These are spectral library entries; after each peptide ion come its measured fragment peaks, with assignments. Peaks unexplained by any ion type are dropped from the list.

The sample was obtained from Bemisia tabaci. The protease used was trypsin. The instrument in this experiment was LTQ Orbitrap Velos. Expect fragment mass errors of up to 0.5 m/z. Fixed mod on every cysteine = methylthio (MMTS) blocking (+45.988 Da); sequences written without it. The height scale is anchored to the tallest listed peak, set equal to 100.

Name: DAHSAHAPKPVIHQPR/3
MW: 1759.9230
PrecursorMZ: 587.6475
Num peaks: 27
345.7 7 b7^2+
424.1 59 y7^2+
458.4 27 b9^2+
482.3 6 b5
525.8 100 y14^3+
536.5 22 y9^2+
537.3 30 y4
538.2 11 y4 13C
547.4 7 b11-18^2+
549.4 50 y15^3+
556.6 13 b11^2+
612.9 11 b12^2+
619.3 10 b6
640.5 26 y11^2+
650.5 18 y5
651.4 6 y5 13C
676.0 23 y12^2+
681.4 8 b13^2+
690.2 30 b7
691.3 9 b7 13C
719.6 78 y13^2+
745.6 9 b14^2+
749.4 8 y6
846.4 54 y7
847.4 22 y7 13C
915.4 9 b9
1071.5 7 y9
Estimated confidence: 99%

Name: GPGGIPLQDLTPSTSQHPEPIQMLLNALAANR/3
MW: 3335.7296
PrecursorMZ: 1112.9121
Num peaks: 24
729.5 2 y7
826.1 5 y15^2+
894.5 2 y16^2+
948.4 2 b10
955.5 2 y9
957.2 2 b19^2+
985.9 17 y27^3+
1032.6 4 b11-17
1049.5 4 b11
1050.5 3 b11 13C
1144.7 34 y21^2+
1186.2 2 y22-18^2+
1195.3 12 y22^2+
1251.7 11 y23^2+
1306.6 3 a14
1309.3 10 y24^2+
1373.3 5 y25^2+
1424.5 9 y13
1425.6 4 y13 13C
1429.8 4 y26^2+
1478.4 100 y27^2+
1650.7 6 y15
1651.7 6 y15 13C
1686.6 3 b17
Estimated confidence: 99%

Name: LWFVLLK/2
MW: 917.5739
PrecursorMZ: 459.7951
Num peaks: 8
272.4 7 a2
300.4 17 b2
447.4 1 b3
472.5 3 y4
619.6 100 y5
620.4 9 y5 13C
805.5 5 y6
806.4 1 y6 13C
Estimated confidence: 99%

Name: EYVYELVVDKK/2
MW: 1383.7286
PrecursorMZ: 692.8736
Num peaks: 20
489.3 6 y4
537.3 2 b4-18
546.8 9 y9^2+
555.3 2 b4
588.4 7 y5
589.4 2 y5 13C
683.9 100 precursor-18^2+
701.5 8 y6
702.5 3 y6 13C
779.3 5 b6-18
797.2 6 b6
830.4 10 y7
831.5 4 y7 13C
878.4 6 b7-18
879.4 2 b7-18 13C
896.4 6 b7
993.4 19 y8
994.5 10 y8 13C
1110.3 4 b9
1111.4 2 b9 13C
Estimated confidence: 99%

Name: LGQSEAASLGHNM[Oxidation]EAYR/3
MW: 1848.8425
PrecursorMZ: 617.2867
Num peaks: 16
299.4 9 b3
497.3 15 y8^2+ or b5-18
515.2 4 b5
553.9 22 y9^2+
560.7 21 y15^3+
586.3 4 b6
597.4 31 y10^2+
632.9 30 y11^2+
668.5 63 y12^2+
732.6 32 y13^2+
744.2 5 b8
776.5 100 y14^2+
799.4 3 y6
840.5 16 y15^2+
860.1 10 y16-18^2+
869.0 52 y16^2+
Estimated confidence: 99%